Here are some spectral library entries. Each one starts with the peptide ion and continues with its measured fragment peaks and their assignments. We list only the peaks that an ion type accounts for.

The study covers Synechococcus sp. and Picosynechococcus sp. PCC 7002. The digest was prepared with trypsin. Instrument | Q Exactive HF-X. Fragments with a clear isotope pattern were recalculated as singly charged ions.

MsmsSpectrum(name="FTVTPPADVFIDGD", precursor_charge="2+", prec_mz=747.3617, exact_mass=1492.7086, mz_array=[201.1235,221.1278,229.1177,231.1121,233.1642,249.1220,261.1584,266.1493,284.1222,284.1589,286.1388,288.0816,302.1705,306.0922,330.1815,348.1907,362.1721,376.1843,381.1764,401.1646,419.1768,431.2281,449.2380,480.2439,530.2589,548.2263,566.2465,627.3145,643.3445,811.3914,829.3995,910.4597,928.4720,1045.4786,1057.5322,1075.5449], intensity_array=[291,220,270,426,430,334,233,257,124,94,114,329,116,307,341,82,64,237,999,120,86,158,158,515,78,66,109,322,60,103,225,255,486,444,111,213], annotation=["internal TV","a2","internal ID","b2-H2O","internal FI-CO","b2","internal FI","internal PPA","internal PAD","internal TVT-H2O","internal ADV","y3-H2O","internal TVT","y3","b3-H2O","b3","internal DVF","internal FID","internal PPAD","y4-H2O","y4","b4-H2O","b4","internal PPADV","internal PADVF","y5-H2O","y5","internal PPADVF","b6","b8-H2O","b8","b9-H2O","b9","y10","b10-H2O","b10"])
Est. probability: 99%